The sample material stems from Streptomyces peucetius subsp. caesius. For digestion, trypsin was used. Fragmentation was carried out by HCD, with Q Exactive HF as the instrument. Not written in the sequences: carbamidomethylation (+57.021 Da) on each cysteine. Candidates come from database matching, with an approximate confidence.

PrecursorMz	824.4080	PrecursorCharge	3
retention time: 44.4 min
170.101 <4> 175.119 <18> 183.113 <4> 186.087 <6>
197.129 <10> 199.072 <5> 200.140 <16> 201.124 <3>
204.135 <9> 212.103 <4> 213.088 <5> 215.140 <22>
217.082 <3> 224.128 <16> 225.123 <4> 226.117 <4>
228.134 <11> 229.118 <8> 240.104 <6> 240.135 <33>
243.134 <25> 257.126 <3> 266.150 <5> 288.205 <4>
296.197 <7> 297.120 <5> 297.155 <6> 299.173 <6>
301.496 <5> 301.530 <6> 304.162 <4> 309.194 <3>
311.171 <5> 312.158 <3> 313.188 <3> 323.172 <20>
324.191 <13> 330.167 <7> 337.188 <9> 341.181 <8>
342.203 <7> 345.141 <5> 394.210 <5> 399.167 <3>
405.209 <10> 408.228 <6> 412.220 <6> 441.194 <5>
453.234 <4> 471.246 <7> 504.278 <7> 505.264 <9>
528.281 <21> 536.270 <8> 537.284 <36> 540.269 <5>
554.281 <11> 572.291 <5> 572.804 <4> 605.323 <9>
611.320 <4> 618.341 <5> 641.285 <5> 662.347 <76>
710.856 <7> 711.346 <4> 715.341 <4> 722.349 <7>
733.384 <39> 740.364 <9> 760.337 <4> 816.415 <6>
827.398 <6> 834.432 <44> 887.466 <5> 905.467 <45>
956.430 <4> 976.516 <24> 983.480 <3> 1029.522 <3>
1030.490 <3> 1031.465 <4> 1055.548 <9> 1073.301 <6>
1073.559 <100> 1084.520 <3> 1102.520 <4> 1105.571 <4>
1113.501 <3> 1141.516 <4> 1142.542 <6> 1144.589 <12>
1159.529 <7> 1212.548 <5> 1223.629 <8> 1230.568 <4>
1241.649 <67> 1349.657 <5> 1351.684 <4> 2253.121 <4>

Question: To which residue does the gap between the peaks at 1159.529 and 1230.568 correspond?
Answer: Gap of 71.039 observed, consistent with residue mass 71.037 for alanine (A).

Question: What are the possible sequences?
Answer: ELVETWSEQGAPAPAATAGTVTER
Reliability: 99%
Other contenders: n/a

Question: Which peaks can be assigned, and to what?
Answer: y1 175.119; internal TV-H2O 183.113; internal QG 186.087; internal SE-H2O 199.072; internal TV 201.124; a2 215.140; internal SE 217.082; b2-H2O 225.123; internal GAP 226.117; internal VE 229.118; internal APA 240.135; b2 243.134; internal QGA 257.126; internal PAP 266.150; internal GAPA 297.155; y2 304.162; internal APAA 311.171; internal VET-H2O 312.158; b3-H2O 324.191; internal VET 330.167; internal APAP 337.188; internal PAAT 341.181; b3 342.203; internal SEQ 345.141; y3 405.209; internal PAPAA 408.228; internal PAATA 412.220; y9²⁺ 453.234; b4 471.246; y4 504.278; y11-H2O²⁺ 528.281; y11²⁺ 537.284; b5-H2O 554.281; b5 572.291; y12²⁺ 572.804; y5 605.323; y6 662.347; y7 733.384; b6-H2O 740.364; y8-H2O 816.415; b7-H2O 827.398; y8 834.432; y9-H2O 887.466; y9 905.467; b8-H2O 956.430; y10 976.516; y11-H2O 1055.548; y11 1073.559; b10-H2O 1141.516; y12 1144.589; b10 1159.529; b11-H2O 1212.548; y13-H2O 1223.629; b11 1230.568; y13 1241.649; y15-H2O 1351.684
Probable second peptide in the scan: NLADEEMKVITAEGK (2+, m/z 824.42): y2 204.135; b2 228.134; b3 299.173; y5 505.264; b9 1030.490; y12 1349.657